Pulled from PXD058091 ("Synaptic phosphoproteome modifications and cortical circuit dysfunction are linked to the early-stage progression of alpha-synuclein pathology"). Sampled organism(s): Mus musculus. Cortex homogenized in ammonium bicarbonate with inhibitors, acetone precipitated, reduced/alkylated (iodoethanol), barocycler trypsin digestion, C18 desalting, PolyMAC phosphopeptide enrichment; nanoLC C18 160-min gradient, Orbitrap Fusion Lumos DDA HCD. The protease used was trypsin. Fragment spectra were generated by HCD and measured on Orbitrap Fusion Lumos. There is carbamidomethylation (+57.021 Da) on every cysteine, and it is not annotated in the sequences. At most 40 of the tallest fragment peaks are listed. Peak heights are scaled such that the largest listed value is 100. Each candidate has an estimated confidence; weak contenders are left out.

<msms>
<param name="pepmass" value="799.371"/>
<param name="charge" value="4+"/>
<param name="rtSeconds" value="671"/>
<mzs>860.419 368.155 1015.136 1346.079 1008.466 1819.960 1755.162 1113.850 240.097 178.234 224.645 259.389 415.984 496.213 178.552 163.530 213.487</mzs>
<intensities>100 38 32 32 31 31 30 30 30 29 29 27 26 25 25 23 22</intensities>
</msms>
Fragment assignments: 860.42: y8; 240.10: b2; 368.16: b3; 496.21: b4
Possible sequences:
1. (pyro)-QQQQQQQQQQSQQQSQQQQPQSSQGTR	toss-up